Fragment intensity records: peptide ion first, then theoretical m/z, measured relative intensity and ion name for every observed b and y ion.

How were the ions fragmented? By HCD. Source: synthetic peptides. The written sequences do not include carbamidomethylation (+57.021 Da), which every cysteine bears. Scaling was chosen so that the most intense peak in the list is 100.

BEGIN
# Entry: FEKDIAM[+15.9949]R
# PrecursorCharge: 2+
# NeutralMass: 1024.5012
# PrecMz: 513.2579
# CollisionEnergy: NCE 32
175.119 33 y1
277.118 44 b2
322.154 6 y2
375.202 96 y6++
393.191 35 y3
439.724 37 y7++
506.276 44 y4
520.240 22 b4
621.302 100 y5
749.397 83 y6
878.440 16 y7
END

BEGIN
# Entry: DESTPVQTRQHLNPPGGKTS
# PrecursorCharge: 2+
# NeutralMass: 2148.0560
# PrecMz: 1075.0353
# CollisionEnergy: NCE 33
245.077 7 b2
332.109 2 b3
335.193 1 y3
392.214 2 y4
449.235 1 y5
546.288 13 y6
640.305 3 b11++
643.341 100 y7
696.847 2 b12++
753.868 9 b13++
757.384 10 y8
802.395 4 b14++
858.961 13 y16++
870.468 2 y9
909.484 2 y17++
953.000 4 y18++
971.990 4 b18++
1014.485 2 b9
1017.522 7 y19++
1022.514 2 b19++
1142.544 3 b10
1279.603 3 b11
1392.687 6 b12
1506.729 14 b13
END

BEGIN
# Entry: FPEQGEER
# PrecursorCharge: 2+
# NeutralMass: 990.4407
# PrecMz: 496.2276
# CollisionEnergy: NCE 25
245.128 8 b2
304.162 8 y2
374.171 8 b3
422.693 100 y7++
490.226 12 y4
618.284 12 y5
688.294 4 b6
747.327 24 y6
844.380 12 y7
END

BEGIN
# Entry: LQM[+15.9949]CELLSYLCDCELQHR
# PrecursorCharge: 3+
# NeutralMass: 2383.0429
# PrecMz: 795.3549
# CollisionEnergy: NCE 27
175.119 9 y1
242.150 43 b2
312.178 13 y2
389.185 10 b3
421.701 8 y6++
440.236 11 y3
479.214 4 y7++
549.216 3 b4
553.320 8 y4
559.229 13 y8++
615.771 14 y9++
678.259 7 b5
682.363 6 y5
697.303 13 y10++
740.819 34 y11++
791.343 9 b6
797.361 32 y12++
842.394 13 y6
853.903 29 y13++
904.427 5 b7
918.424 19 y14++
957.421 18 y7
991.459 5 b8
998.440 48 y15++
1071.957 100 y16++
1117.451 35 y8
1135.987 3 y17++
1154.522 2 b9
1230.535 14 y9
1393.599 8 y10
1480.631 14 y11
1593.715 4 y12
1706.799 1 y13
END

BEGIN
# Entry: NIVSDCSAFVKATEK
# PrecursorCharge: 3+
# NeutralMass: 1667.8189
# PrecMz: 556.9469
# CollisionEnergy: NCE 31
147.113 10 y1
228.134 37 b2
276.155 2 y2
327.203 8 b3
377.203 8 y3
448.240 14 y4
490.774 2 y9++
570.790 24 y10++
576.335 21 y5
628.303 21 y11++
671.819 78 y12++
675.404 14 y6
721.353 100 y13++
822.472 18 y7
893.509 14 y8
980.541 21 y9
1140.572 7 y10
1255.599 5 y11
1342.631 2 y12
END